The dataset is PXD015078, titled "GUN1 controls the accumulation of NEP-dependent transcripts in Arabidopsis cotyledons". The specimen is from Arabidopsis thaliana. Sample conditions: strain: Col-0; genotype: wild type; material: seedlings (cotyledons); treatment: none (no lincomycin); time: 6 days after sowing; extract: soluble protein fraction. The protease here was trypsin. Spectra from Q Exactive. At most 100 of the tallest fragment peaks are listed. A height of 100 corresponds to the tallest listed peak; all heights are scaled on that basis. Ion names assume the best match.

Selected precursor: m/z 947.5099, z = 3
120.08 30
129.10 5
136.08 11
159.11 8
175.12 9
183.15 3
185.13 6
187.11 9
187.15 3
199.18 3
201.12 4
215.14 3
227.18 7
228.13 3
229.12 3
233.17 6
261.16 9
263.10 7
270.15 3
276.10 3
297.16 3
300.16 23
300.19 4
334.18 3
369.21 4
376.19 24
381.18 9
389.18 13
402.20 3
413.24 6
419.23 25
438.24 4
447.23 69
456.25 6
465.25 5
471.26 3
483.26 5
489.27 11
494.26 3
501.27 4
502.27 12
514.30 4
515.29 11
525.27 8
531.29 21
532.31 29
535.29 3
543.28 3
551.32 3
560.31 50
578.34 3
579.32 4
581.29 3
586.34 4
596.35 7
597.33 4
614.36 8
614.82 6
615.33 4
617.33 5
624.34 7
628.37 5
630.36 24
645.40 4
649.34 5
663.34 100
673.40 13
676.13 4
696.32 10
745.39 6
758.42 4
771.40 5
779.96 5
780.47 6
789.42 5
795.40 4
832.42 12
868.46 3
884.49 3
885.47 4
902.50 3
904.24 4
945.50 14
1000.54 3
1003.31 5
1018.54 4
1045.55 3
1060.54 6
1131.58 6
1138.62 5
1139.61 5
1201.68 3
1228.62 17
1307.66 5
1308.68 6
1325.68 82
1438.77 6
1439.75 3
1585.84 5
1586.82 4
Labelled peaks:
* 175.12 = y1
* 531.29 = y5
* 630.36 = y6
* 745.39 = y7
* 832.42 = y8
* 945.50 = y9
* 1060.54 = y10
* 1131.58 = y11
* 1228.62 = y12
* 614.82 = y12^2
* 1325.68 = y13
* 663.34 = y13^2
* 1438.77 = y14
* 1585.84 = y15
* 187.11 = b2
* 300.19 = b3
* 501.27 = b5
* 614.36 = b6
* 885.47 = b9
* 1307.66 = y13-H2O
* 483.26 = b5-H2O
* 596.35 = b6-H2O
* 597.33 = b6-NH3
* 1138.62 = b12-H2O
* 1139.61 = b12-NH3
* 159.11 = a2
* 185.13 = internal-IA
* 201.12 = internal-SL
* 228.13 = internal-LN
* 229.12 = internal-DL
* 233.17 = internal-FL-CO
* 261.16 = internal-FL
* 300.16 = internal-ADL
* 334.18 = internal-SVF
* 381.18 = internal-PPAD
* 456.25 = internal-PSSIA
* 543.28 = internal-PSSIAS
* 581.29 = internal-PPADLS
* 120.08 = immonium F
* 1308.68 = y13-H2O M+1
Plausible peptides:
1. SVLNSLPSSIASVFLPPADLSDVPSTAR [confident, 99%]
Modifications: none
Formula: C126H206N32O42
Calculated mass: 2839.4967 Da
Error: +3.9 ppm
Share of listed intensity explained: 51%
Observed mass: 2839.508 Da